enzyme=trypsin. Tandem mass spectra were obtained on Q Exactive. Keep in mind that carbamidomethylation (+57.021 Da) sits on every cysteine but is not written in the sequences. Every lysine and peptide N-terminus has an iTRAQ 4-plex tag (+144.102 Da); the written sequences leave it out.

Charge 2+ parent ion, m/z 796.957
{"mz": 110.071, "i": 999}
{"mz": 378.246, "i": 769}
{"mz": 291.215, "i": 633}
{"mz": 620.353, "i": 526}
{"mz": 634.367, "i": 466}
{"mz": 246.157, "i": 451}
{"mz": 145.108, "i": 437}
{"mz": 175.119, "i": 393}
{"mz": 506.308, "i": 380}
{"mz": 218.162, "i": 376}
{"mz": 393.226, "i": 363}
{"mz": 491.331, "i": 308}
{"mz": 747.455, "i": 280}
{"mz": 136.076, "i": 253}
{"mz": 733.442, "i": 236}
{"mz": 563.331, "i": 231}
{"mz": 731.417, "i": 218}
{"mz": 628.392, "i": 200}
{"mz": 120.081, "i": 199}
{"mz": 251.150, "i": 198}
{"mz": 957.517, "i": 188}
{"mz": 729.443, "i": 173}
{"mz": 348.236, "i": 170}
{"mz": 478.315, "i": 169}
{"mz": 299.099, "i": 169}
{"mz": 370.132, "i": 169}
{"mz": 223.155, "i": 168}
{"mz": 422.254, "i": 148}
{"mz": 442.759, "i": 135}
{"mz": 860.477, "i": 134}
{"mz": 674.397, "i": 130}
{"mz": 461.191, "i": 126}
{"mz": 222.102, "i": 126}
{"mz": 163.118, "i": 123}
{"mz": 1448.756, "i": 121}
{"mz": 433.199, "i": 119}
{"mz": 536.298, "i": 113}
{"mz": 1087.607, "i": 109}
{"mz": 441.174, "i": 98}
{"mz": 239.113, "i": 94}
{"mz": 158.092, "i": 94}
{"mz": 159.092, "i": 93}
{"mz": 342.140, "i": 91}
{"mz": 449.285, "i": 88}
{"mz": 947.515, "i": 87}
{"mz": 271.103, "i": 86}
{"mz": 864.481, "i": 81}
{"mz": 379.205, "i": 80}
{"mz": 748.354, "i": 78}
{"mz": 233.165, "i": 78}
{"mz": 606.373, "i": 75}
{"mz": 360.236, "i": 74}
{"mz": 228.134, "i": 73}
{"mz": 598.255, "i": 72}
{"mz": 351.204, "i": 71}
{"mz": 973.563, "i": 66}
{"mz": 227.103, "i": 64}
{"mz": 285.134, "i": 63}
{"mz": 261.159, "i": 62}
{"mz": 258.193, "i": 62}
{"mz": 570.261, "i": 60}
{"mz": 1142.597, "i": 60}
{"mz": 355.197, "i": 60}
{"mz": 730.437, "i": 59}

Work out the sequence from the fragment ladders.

Neutral mass 1591.899 Da (precursor m/z 796.957, 2+).

y-ion series, C-terminus onward, starting at 19.018 (water plus a proton):
y1 291.215: +272.197 = K(+144.10)
y2 378.246: +87.031 = S
y3 491.331: +113.085 = L/I
y4 628.392: +137.061 = H
y5 729.443: +101.051 = T
y6 860.477: +131.034 = M
y7 973.563: +113.086 = L/I
y8 1087.607: +114.044 = N
From the final y ion to the whole peptide (MH+): 505.30 = unidentified residues

The b ladder begins at 1.007 (a proton) and is read from the N-terminus:
b1 246.157: +245.150 = T with the terminal +144.10
b2 393.226: +147.069 = F
b3 506.308: +113.082 = L/I
b4 620.353: +114.045 = N
b5 733.442: +113.089 = L/I
b6 864.481: +131.039 = M

Peptide match TFINLMTHISK; calc. mass 1591.900 Da. Caveat: nothing in these steps tells L from I.

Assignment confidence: 99%
Ions assigned:
Imm-H: 110.07
Imm-F: 120.08
tag ion: 145.11
a1: 218.16
internal HI-CO: 223.16
internal IN: 228.13
internal FI-CO: 233.17
internal TH: 239.11
b1: 246.16
internal HI: 251.15
internal FI: 261.16
y1: 291.22
y2-H2O: 360.24
y2: 378.25
b2: 393.23
a3: 478.32
y3: 491.33
b3: 506.31
b4: 620.35
y4: 628.39
y5: 729.44
b5: 733.44
y6: 860.48
b6: 864.48
b7-H2O: 947.52
y7: 973.56
y8: 1087.61